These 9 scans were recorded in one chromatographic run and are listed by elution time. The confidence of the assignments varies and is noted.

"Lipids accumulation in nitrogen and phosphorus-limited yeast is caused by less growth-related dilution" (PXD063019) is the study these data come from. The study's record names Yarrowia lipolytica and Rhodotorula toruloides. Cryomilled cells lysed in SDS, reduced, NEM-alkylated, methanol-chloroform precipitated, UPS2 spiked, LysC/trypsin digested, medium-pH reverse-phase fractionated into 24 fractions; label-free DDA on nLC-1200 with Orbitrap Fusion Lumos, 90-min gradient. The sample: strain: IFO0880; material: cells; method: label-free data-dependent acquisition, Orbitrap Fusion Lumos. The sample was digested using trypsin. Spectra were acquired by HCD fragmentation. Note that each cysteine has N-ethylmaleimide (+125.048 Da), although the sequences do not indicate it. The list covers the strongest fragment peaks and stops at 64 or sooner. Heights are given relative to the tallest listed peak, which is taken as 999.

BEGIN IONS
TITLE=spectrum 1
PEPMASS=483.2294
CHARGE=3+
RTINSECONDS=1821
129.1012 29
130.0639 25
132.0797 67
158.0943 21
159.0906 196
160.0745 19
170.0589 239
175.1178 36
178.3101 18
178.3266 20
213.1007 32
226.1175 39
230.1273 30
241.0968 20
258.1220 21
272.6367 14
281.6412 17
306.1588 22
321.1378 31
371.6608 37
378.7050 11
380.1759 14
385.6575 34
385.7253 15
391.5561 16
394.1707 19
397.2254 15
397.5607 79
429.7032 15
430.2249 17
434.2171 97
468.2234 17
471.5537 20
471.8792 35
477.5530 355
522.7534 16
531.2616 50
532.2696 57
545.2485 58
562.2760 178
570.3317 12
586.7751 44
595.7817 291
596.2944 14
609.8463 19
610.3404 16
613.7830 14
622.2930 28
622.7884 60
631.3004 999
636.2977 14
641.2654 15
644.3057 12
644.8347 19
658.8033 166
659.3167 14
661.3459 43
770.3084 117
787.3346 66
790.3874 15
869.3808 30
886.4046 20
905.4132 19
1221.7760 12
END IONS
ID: WAERDEVQQMR, probability 99%
Mods: none | Share of listed intensity explained: 71% | Bond coverage: 10 of 10
Annotated peaks:
m/z 158.09: y1-17
m/z 159.09: imm. W
m/z 175.12: y1
m/z 230.13: a2
m/z 258.12: b2
m/z 281.64: y4^2
m/z 306.16: y2
m/z 321.14: b5-17^2
m/z 385.66: b6-17^2
m/z 394.17: b6^2
m/z 434.22: y3
m/z 477.55: parent-17^3
m/z 531.26: y8^2
m/z 545.25: y4-17
m/z 562.28: y4
m/z 586.78: y9-18^2
m/z 595.78: y9^2
m/z 622.29: y10-18^2
m/z 622.79: y10-17^2
m/z 631.30: y10^2
m/z 641.27: b5-17
m/z 661.35: y5
m/z 770.31: b6-17
m/z 787.33: b6
m/z 790.39: y6
m/z 869.38: b7-17
m/z 886.40: b7
m/z 905.41: y7

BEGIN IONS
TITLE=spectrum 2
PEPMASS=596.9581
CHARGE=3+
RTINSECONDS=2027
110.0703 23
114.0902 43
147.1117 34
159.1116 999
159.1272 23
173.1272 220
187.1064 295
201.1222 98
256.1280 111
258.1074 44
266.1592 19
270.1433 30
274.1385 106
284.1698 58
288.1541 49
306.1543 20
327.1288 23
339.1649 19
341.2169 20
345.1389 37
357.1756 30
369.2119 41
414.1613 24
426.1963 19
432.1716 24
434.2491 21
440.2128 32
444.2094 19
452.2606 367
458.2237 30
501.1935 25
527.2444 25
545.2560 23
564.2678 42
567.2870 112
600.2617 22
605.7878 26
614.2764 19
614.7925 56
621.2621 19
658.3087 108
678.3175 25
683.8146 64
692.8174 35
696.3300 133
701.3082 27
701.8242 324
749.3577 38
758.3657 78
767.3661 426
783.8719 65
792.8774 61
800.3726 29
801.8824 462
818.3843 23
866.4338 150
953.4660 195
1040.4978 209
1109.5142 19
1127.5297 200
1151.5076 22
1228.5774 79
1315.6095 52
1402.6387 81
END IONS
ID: SVSLSSTSSSVAEDPAHK, probability 99%
Mods: none | Share of listed intensity explained: 88% | Bond coverage: 15 of 17
Annotated peaks:
m/z 110.07: imm. H
m/z 147.11: y1
m/z 159.11: a2
m/z 173.13: int(SL-28)
m/z 187.11: b2
m/z 201.12: int(SL)
m/z 256.13: b3-18
m/z 266.16: y2-18
m/z 270.14: int(SLS-18)
m/z 274.14: b3
m/z 284.17: y2
m/z 288.15: int(SLS)
m/z 306.15: int(PAH)
m/z 369.21: b4-18
m/z 434.25: y4-18
m/z 452.26: y4
m/z 564.27: y11^2
m/z 567.29: y5
m/z 605.79: y12-18^2
m/z 614.79: y12^2
m/z 658.31: y13^2
m/z 678.32: y6-18
m/z 692.82: y14-18^2
m/z 696.33: y6
m/z 701.82: y14^2
m/z 758.37: y15^2
m/z 767.37: y7
m/z 792.88: y16-18^2
m/z 801.88: y16^2
m/z 818.38: b9-18
m/z 866.43: y8
m/z 953.47: y9
m/z 1040.50: y10
m/z 1109.51: y11-18
m/z 1127.53: y11
m/z 1228.58: y12
m/z 1315.61: y13
m/z 1402.64: y14

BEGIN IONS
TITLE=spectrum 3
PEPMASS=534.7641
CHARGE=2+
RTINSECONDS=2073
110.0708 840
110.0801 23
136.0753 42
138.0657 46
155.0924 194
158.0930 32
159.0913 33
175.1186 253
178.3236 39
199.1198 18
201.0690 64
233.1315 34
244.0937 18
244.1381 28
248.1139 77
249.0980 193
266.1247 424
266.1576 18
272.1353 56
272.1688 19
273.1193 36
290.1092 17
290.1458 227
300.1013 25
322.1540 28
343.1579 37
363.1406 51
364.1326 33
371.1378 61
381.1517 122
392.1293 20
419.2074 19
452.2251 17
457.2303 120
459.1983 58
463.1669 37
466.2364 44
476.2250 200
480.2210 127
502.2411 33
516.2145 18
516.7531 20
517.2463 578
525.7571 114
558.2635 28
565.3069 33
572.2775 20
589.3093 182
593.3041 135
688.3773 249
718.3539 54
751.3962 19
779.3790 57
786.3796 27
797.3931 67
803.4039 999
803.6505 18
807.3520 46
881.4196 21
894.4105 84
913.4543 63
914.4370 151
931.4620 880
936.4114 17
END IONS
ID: HQDVIWDR, probability 99%
Mods: none | Share of listed intensity explained: 77% | Bond coverage: 7 of 7
Annotated peaks:
m/z 110.07: imm. H
m/z 158.09: y1-17
m/z 159.09: imm. W
m/z 175.12: y1
m/z 244.09: int(QD)
m/z 248.11: b2-18
m/z 249.10: b2-17
m/z 266.12: b2
m/z 272.14: y2-18
m/z 273.12: y2-17
m/z 290.15: y2
m/z 363.14: b3-18
m/z 381.15: b3
m/z 452.23: a4
m/z 457.23: y7-18^2
m/z 459.20: y3-17
m/z 466.24: y7^2
m/z 476.23: y3
m/z 480.22: b4
m/z 525.76: parent-18^2
m/z 565.31: a5
m/z 572.28: y4-17
m/z 589.31: y4
m/z 593.30: b5
m/z 688.38: y5
m/z 779.38: b6
m/z 786.38: y6-17
m/z 803.40: y6
m/z 894.41: b7
m/z 913.45: y7-18
m/z 914.44: y7-17
m/z 931.46: y7

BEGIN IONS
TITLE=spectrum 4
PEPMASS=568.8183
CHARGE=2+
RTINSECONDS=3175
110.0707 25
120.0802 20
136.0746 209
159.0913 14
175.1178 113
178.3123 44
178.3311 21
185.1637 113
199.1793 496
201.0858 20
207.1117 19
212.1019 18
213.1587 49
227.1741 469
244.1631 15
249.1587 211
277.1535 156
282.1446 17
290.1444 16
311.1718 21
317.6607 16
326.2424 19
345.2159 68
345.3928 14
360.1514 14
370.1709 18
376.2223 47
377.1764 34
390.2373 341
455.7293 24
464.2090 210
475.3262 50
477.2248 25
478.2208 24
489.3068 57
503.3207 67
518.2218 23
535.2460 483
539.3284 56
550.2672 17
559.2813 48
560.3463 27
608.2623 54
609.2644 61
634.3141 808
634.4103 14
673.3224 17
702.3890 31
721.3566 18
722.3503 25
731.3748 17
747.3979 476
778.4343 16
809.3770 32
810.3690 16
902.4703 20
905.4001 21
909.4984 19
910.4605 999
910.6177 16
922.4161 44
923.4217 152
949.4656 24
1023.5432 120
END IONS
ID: ILYIVASSDR, probability 99%
Mods: none | Share of listed intensity explained: 83% | Bond coverage: 9 of 9
Annotated peaks:
m/z 136.07: imm. Y
m/z 175.12: y1
m/z 185.16: int(IV-28)
m/z 199.18: a2
m/z 213.16: int(IV)
m/z 227.17: b2
m/z 249.16: int(LY-28)
m/z 277.15: int(LY)
m/z 290.14: y2
m/z 317.66: y6^2
m/z 360.15: y3-17
m/z 376.22: int(YIV)
m/z 377.18: y3
m/z 390.24: b3
m/z 455.73: y8^2
m/z 464.21: y4
m/z 475.33: a4
m/z 489.31: int(LYIV)
m/z 503.32: b4
m/z 518.22: y5-17
m/z 535.25: y5
m/z 634.31: y6
m/z 747.40: y7
m/z 910.46: y8
m/z 1023.54: y9

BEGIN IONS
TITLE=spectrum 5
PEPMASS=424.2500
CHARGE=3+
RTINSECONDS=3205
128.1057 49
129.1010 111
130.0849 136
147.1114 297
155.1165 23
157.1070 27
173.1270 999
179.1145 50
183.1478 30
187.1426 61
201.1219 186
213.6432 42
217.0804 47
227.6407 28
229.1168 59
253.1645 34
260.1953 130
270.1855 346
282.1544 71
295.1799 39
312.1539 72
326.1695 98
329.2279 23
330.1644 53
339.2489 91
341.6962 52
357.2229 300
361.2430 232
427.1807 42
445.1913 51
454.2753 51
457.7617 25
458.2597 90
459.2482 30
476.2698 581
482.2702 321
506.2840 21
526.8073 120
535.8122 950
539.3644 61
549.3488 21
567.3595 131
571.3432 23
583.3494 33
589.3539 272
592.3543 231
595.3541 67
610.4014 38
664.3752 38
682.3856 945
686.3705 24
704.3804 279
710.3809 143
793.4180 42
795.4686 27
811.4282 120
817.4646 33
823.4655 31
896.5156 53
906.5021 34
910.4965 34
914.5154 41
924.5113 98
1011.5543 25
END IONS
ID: SIRPLDIDTIK, probability 99%
Mods: none | Share of listed intensity explained: 83% | Bond coverage: 10 of 10
Annotated peaks:
m/z 129.10: y1-18
m/z 130.08: y1-17
m/z 147.11: y1
m/z 173.13: a2
m/z 179.11: b3^2
m/z 201.12: b2
m/z 217.08: int(DT)
m/z 227.64: b4^2
m/z 229.12: int(LD)
m/z 260.20: y2
m/z 295.18: y5^2
m/z 312.15: int(IDT-18)
m/z 326.17: int(PLD)
m/z 329.23: a3
m/z 330.16: int(IDT)
m/z 341.70: b6^2
m/z 357.22: b3
m/z 361.24: y3
m/z 445.19: int(DIDT)
m/z 454.28: b4
m/z 457.76: y8^2
m/z 458.26: y4-18
m/z 459.25: y4-17
m/z 476.27: y4
m/z 482.27: int(RPLD)
m/z 526.81: y9-18^2
m/z 535.81: y9^2
m/z 539.36: a5
m/z 549.35: b5-18
m/z 567.36: b5
m/z 571.34: y5-18
m/z 583.35: y10-18^2
m/z 589.35: y5
m/z 592.35: y10^2
m/z 664.38: b6-18
m/z 682.39: b6
m/z 686.37: y6-18
m/z 704.38: y6
m/z 795.47: b7
m/z 817.46: y7
m/z 910.50: b8
m/z 914.52: y8

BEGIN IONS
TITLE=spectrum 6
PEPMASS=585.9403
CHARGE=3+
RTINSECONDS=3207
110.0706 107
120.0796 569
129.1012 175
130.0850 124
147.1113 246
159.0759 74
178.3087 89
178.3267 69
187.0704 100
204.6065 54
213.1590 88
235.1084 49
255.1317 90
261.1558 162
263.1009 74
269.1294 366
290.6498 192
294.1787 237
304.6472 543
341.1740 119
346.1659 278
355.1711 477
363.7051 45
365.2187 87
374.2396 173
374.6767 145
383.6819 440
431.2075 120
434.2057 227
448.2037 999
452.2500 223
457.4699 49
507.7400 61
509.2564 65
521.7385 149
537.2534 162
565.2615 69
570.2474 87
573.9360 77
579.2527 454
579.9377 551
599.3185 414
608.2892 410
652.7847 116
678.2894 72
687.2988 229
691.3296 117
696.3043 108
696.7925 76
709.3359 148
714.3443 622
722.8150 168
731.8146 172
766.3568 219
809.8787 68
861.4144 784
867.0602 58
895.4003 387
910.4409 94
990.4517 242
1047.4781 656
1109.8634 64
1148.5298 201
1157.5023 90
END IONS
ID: HRNEATGEFDFSAFK, probability 99%
Mods: none | Share of listed intensity explained: 87% | Bond coverage: 13 of 14
Annotated peaks:
m/z 110.07: imm. H
m/z 120.08: imm. F
m/z 129.10: y1-18
m/z 130.09: y1-17
m/z 147.11: y1
m/z 159.08: int(TG)
m/z 187.07: int(GE)
m/z 204.61: b3^2
m/z 235.11: int(FS)
m/z 263.10: int(FD)
m/z 269.13: b4^2
m/z 294.18: y2
m/z 304.65: b5^2
m/z 346.17: b6-18^2
m/z 355.17: b6^2
m/z 365.22: y3
m/z 374.68: b7-18^2
m/z 383.68: b7^2
m/z 431.21: y7^2
m/z 448.20: b8^2
m/z 452.25: y4
m/z 509.26: a4
m/z 521.74: b9^2
m/z 537.25: b4
m/z 570.25: b10-18^2
m/z 579.25: b10^2
m/z 579.94: parent-18^3
m/z 599.32: y5
m/z 608.29: b5
m/z 652.78: b11^2
m/z 687.30: b12-18^2
m/z 691.33: b6-18
m/z 696.30: b12^2
m/z 709.34: b6
m/z 714.34: y6
m/z 722.82: b13-18^2
m/z 731.81: b13^2
m/z 766.36: b7
m/z 809.88: y14^2
m/z 861.41: y7
m/z 895.40: b8
m/z 990.45: y8
m/z 1047.48: y9
m/z 1148.53: y10
m/z 1157.50: b10

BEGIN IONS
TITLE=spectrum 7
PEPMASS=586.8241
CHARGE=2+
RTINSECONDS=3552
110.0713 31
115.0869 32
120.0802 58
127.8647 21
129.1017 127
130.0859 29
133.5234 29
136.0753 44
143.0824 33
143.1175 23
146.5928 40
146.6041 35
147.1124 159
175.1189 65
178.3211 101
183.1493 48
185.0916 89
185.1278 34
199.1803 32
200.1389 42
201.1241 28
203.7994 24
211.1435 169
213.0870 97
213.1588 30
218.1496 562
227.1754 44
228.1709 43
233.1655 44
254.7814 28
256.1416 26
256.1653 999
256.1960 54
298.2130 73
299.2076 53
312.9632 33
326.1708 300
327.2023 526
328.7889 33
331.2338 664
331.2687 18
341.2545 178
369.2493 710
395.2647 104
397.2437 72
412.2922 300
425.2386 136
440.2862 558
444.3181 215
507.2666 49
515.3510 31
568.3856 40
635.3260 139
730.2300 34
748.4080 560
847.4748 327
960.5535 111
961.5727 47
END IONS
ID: DPLVLQQGFR, probability 99%
Mods: none | Share of listed intensity explained: 23% | Bond coverage: 6 of 9
Annotated peaks:
m/z 120.08: imm. F
m/z 175.12: y1
m/z 185.09: a2
m/z 213.09: b2
m/z 326.17: b3
m/z 397.24: a4
m/z 425.24: b4
m/z 507.27: y4
m/z 635.33: y5
m/z 748.41: y6
m/z 847.47: y7
m/z 960.55: y8

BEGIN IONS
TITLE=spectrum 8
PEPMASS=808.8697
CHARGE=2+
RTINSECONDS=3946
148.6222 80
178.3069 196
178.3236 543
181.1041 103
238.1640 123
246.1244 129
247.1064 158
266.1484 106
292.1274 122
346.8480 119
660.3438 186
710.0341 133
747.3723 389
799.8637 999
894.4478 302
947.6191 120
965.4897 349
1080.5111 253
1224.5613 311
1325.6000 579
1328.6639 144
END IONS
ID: QYTGSDAFSWAEVR, probability 99%
Mods: none | Share of listed intensity explained: 64% | Bond coverage: 7 of 13
Annotated peaks:
m/z 292.13: b2
m/z 660.34: y5
m/z 747.37: y6
m/z 799.86: parent-18^2
m/z 894.45: y7
m/z 965.49: y8
m/z 1080.51: y9
m/z 1224.56: y11
m/z 1325.60: y12

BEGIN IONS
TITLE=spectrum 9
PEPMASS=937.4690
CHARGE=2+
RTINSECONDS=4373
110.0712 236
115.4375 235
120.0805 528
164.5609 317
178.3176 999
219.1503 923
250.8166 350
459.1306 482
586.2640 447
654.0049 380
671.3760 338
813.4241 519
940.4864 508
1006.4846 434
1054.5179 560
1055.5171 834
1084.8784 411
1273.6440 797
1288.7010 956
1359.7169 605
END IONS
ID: TFHEAPEEFNVEALIK, probability 60%; else anything else, probability 40%
Annotated peaks:
m/z 110.07: imm. H
m/z 120.08: imm. F
m/z 586.26: b5
m/z 813.42: y14^2
m/z 1288.70: y11
m/z 1359.72: y12